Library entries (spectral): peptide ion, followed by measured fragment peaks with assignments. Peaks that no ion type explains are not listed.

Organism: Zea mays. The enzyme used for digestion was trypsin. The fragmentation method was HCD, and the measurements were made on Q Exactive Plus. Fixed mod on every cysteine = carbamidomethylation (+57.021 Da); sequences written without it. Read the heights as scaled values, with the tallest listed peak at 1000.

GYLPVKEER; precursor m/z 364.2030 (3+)
102.056 / 29 E immonium
112.088 / 32 R-NH3 immonium
136.076 / 919 Y immonium
158.093 / 24 y1-NH3+
169.134 / 502 int PV-CO
175.120 / 199 y1+
183.150 / 86 int LP-CO
193.098 / 1000 a2+
197.130 / 138 int PV
211.145 / 60 int LP
221.093 / 185 b2+
253.146 / 37 y6+++
272.641 / 30 y4-NH3++
281.154 / 39 y4++
304.163 / 223 y2+
330.688 / 57 y5++
379.215 / 814 y6++
433.206 / 151 y3+
435.758 / 122 y7++
454.268 / 23 int PVKE
544.276 / 38 y4-NH3+
561.302 / 729 y4+
643.348 / 27 y5-NH3+
660.371 / 486 y5+
757.423 / 189 y6+
Confidence in the match: confident, 99%

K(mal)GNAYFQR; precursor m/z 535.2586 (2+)
101.072 / 104 Q immonium
120.081 / 341 F immonium
136.076 / 249 Y immonium
158.093 / 85 y1-NH3+
175.120 / 489 y1+
187.109 / 66 a1+
244.130 / 94 a2+
272.126 / 89 b2+
303.178 / 184 y2+
433.224 / 104 y3-NH3+
450.249 / 382 y3+
613.312 / 517 y4+
684.351 / 471 y5+
798.392 / 588 y6+
838.390 / 260 y7-NH3+
855.414 / 1000 y7+
Confidence in the match: confident, 99%

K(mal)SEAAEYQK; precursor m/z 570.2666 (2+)
101.072 / 296 Q immonium
102.056 / 282 E immonium
129.103 / 1000 y1-H2O+
130.087 / 181 y1-NH3+
136.076 / 493 Y immonium
147.113 / 301 y1+
187.108 / 160 a1+
258.146 / 399 y2-NH3+
275.136 / 228 y4-H2O++
275.170 / 128 y2+
302.137 / 139 b2+
438.238 / 250 y3+
567.280 / 154 y4+
638.315 / 218 y5+
709.355 / 252 y6+
838.393 / 296 y7+
925.435 / 406 y8+
Confidence in the match: confident, 99%